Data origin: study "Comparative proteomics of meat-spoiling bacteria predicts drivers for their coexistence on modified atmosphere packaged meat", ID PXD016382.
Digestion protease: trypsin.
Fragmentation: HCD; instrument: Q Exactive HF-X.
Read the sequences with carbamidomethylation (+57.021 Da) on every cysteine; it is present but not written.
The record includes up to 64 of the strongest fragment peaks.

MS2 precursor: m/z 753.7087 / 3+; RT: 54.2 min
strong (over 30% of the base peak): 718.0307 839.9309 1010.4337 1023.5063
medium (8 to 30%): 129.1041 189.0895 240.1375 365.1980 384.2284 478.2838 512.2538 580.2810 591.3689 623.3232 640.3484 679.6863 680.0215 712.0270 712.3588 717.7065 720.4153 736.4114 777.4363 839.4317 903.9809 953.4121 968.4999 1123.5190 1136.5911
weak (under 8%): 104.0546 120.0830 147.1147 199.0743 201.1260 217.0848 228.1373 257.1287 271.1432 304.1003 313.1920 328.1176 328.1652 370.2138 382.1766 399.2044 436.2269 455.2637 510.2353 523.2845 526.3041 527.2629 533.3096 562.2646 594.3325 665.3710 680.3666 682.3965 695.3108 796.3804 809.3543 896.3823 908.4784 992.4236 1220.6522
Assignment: NIHIIEGMDILGGSNDGSGTMK
Confidence in the match: high, 99%
Modified residues: none
Elemental formula: C93H155N27O34S2
Calculated mass: 2258.0671 Da
Precursor mass error: +16.4 ppm
Protein: Oleate hydratase (RAK27_11635, A0AAW9K542)
Taxon: Carnobacterium maltaromaticum
Order not fixed by the main ion series: N1-I2, G17-S18, G19-M21
What each peak is:
| m/z | ion |
|---|---|
| 104.0546 | imm M |
| 129.1041 | y1-H2O |
| 147.1147 | y1 |
| 228.1373 | b2 |
| 304.1003 | internal GMD |
| 365.1980 | b3 |
| 436.2269 | y4 |
| 478.2838 | b4 |
| 512.2538 | b9++ |
| 562.2646 | y12++ |
| 580.2810 | y6 |
| 591.3689 | b5 |
| 695.3108 | y7 |
| 720.4153 | b6 |
| 777.4363 | b7 |
| 809.3543 | y8 |
| 896.3823 | y9 |
| 908.4784 | b8 |
| 953.4121 | y10 |
| 992.4236 | y11-H2O |
| 1010.4337 | y11 |
| 1023.5063 | b9 |
| 1123.5190 | y12 |
| 1136.5911 | b10 |